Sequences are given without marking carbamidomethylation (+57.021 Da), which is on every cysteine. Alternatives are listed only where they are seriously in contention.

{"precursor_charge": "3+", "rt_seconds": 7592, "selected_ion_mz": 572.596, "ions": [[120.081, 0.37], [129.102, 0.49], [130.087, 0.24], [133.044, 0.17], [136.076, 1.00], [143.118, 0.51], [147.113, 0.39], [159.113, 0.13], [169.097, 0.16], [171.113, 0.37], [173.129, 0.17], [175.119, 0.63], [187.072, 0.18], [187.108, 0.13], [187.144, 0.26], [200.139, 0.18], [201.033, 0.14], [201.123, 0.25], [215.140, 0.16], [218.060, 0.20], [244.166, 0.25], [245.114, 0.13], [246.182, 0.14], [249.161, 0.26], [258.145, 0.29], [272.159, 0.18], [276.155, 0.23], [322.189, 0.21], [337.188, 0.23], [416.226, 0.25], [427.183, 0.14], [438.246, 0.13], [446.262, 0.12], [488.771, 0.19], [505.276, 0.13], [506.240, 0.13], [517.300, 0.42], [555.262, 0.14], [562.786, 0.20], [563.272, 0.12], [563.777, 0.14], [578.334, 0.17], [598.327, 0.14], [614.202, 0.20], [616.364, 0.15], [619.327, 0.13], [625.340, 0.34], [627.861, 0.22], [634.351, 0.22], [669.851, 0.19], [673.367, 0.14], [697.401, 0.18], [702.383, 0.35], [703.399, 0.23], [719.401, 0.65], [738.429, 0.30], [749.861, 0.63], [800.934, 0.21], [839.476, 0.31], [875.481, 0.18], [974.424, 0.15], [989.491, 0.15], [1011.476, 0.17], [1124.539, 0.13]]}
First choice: GCCTIIGGGDSVAAVEK + a sodium ion in place of a proton (+21.982 Da) (site open)
Confidence: 90%
Neutral mass: 1714.766 Da
Peak labels:
y1 147.113
y2 276.155
y4 446.262
y5 517.300
y6 616.364
y7 703.399
y11 1011.476
y11 2+ 506.240
y12 2+ 562.786
y13 2+ 619.327
y14 2+ 669.851
y15 2+ 749.861
b2 218.060
y1-H2O 129.102
y1-NH3 130.087
y2-H2O 258.145
immonium C(cam) 133.044

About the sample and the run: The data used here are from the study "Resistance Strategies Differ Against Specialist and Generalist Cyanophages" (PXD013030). Sample conditions: organism: Synechococcus; treatment: cyanophage infection. Digestion protease: trypsin. The instrument in this experiment was Q Exactive; ions were fragmented by HCD.